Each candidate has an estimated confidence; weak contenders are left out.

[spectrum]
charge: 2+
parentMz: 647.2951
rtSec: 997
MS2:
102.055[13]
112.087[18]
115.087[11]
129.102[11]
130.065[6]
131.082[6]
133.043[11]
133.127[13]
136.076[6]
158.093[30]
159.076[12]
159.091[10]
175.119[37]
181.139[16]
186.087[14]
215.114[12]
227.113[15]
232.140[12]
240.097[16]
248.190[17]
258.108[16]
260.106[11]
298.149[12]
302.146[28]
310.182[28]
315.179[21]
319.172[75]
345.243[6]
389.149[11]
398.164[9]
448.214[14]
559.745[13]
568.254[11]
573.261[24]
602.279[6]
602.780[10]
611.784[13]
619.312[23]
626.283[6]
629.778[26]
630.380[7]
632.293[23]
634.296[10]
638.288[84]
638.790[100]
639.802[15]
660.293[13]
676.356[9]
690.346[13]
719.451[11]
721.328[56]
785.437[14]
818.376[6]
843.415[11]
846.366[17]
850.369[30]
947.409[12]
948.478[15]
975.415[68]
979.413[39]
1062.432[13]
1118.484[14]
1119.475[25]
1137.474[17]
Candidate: ASREESWESGR (99%)
PTMs: none | Chemical formula: C52H80N18O21 | Monoisotopic mass: 1292.5745 Da | Share of listed intensity explained: 65% | Cleavages seen: 10 of 10 | Protein match: Putative RNA-binding protein Luc7-like 1 (LUC7L, Q9NQ29) | Position in protein: 331-341 | Order not fixed by the main ion series: none
Interpreted peaks: y1 at 175.119 | y2 at 232.140 | y3 at 319.172 | y4 at 448.214 | y5 at 634.296 | y6 at 721.328 | y7 at 850.369 | y8 at 979.413 | y9++ at 568.254 | y10++ at 611.784 | b2 at 159.076 | b3 at 315.179 | b5 at 573.261 | b6 at 660.293 | b7 at 846.366 | b8 at 975.415 | b10 at 1119.475 | y1-NH3 at 158.093 | y2-NH3 at 215.114 | y3-NH3 at 302.146 | y9-NH3 at 1118.484 | y9-NH3++ at 559.745 | b3-NH3 at 298.149 | a2 at 131.082 | a7 at 818.376 | parent-H2O++ at 638.288 | parent-NH3++ at 638.790 | E immonium at 102.055 | R-NH3 immonium at 112.087 | W immonium at 159.091

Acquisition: This one is from Homo sapiens. Recorded for this sample: extract: whole proteome; method: triplex SILAC (light/medium/heavy), basic reversed-phase fractionation, Q Exactive; silac mix: light lenalidomide 1 uM, medium lenalidomide 10 uM, heavy DMSO; fraction: 05. Protease used: trypsin. Method used for fragmentation: HCD.